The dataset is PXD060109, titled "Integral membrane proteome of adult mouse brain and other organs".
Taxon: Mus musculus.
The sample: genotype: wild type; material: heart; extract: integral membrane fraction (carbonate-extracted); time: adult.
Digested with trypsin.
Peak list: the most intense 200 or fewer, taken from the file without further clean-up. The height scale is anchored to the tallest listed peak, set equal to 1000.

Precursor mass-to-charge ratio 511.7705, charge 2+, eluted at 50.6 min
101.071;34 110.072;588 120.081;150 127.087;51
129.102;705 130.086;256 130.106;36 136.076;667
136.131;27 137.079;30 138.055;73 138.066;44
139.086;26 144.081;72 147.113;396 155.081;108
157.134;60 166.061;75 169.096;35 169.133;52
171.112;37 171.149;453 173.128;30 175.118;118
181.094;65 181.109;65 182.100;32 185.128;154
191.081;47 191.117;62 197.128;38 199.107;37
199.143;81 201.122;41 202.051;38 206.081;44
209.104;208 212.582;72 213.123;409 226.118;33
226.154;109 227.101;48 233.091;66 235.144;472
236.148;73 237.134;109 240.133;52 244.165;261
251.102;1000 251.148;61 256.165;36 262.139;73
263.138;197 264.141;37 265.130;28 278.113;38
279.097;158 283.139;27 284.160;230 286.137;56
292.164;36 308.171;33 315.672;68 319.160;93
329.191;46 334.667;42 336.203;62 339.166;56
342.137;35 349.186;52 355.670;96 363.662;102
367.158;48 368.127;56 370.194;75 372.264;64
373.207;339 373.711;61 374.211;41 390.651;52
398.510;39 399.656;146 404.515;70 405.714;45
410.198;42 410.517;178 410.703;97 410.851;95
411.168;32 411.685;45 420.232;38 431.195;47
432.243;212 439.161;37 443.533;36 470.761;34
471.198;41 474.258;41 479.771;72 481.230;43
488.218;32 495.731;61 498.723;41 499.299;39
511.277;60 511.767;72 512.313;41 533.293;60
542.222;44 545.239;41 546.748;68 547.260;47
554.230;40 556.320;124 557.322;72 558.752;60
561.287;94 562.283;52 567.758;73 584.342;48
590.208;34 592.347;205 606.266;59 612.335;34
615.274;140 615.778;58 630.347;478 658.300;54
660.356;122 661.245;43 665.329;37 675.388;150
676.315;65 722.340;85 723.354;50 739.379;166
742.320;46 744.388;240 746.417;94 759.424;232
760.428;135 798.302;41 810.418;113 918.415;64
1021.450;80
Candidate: [Formyl]-ALAM[Oxidation]GYKPK
Assignment confidence: 0.85
Runners-up: anything else (0.15)
Modifications: formylation on the N-terminus and oxidation on M4
Calculated monoisotopic mass: 1021.5267 Da
Mass error: -0.2 ppm
Intensity explained: 29%
Bond coverage: 7 of 8
Source protein: Trifunctional enzyme subunit beta, mitochondrial (Hadhb, Q99JY0)
Organism: Mus musculus
Measured neutral mass: 1021.526 Da
Residues whose order the peaks leave open: A1-L2
Peaks accounted for: 129.102 is y1-18, 130.086 is y1-17, 130.106 is y1-18 isotope, 136.076 is Imm-Y, 137.079 is Imm-Y isotope, 147.113 is y1, 185.128 is a2, 213.123 is b2, 226.154 is y2-18, 244.165 is y2, 256.165 is a3, 284.160 is b3, 349.186 is int GYK, 368.127 is int M[Oxidation]GY, 370.194 is y6^2+, 372.264 is y3, 373.711 is y7-64^2+, 374.211 is y7-64^2+ isotope, 405.714 is y7^2+, 431.195 is b4, 439.161 is int AM[Oxidation]GY, 479.771 is prec-64^2+, 488.218 is b5, 511.767 is prec^2+, 592.347 is y5, 739.379 is y6, 746.417 is y7-64, 810.418 is y7